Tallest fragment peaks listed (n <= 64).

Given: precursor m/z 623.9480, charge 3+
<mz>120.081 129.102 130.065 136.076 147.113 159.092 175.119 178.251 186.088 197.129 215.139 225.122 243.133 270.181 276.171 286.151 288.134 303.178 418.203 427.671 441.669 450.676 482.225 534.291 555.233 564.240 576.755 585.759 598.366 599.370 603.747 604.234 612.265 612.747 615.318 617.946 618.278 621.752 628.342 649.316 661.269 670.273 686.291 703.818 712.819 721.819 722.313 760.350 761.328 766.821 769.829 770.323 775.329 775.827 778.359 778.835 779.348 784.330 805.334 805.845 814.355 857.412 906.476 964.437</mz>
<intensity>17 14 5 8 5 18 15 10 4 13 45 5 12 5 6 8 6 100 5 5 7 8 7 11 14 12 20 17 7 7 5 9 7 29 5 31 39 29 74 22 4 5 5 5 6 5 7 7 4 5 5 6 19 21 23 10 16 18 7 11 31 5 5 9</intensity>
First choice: ELANAFSELNDPIDQR, carrying a calcium ion in place of two protons (+37.947 Da) at an undetermined site 90%
Neutral mass: 1868.822 Da
What each peak is: 120.081 immonium F, 175.119 y1, 186.088 internal AN, 215.139 a2, 225.122 b2-H2O, 243.133 b2, 286.151 y2-NH3, 303.178 y2, 418.203 y3, 482.225 b5-NH3, 617.946 precursor-H2O^3, 618.278 precursor-NH3^3, 628.342 y5, 686.291 y11^2, 721.819 y12^2, 769.829 y13-H2O^2, 770.323 y13-NH3^2, 778.835 y13^2, 805.845 y14-NH3^2, 814.355 y14^2, 857.412 y7

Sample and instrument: The biological source of the sample is Moorella thermoacetica ATCC 39073. Experimental condition: strain: ATCC 39073. The peptides come from proteins digested with trypsin. Spectra were recorded on Orbitrap Fusion Lumos using HCD fragmentation.